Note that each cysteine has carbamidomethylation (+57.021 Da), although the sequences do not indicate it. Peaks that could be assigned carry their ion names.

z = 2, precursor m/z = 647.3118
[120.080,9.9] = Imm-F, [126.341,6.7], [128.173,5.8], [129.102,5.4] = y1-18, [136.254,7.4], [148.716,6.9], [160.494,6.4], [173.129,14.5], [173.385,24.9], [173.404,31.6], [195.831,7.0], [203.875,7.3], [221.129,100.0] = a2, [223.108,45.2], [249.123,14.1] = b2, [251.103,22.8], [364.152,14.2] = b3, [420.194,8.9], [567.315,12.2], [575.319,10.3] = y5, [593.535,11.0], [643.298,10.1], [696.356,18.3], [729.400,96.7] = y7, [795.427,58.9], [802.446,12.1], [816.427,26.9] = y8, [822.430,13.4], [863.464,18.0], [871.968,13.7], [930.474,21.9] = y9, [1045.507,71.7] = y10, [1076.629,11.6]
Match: TFDNSPGPVTMK
Confidence: 0.90
Also possible: none close
Mods: none
Formula: C56H88N14O19S
Precursor error: +1.5 ppm
Share of listed intensity explained: 50%
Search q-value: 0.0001

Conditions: Sample source (organism): Ferrimicrobium acidiphilum DSM 19497. Recorded for this sample: run type: fraction series; strain: DSM 19497; material: cells; fraction: basic reverse phase fraction 06. Proteins were proteolysed with trypsin. Instrument: Orbitrap Fusion; fragmentation: HCD.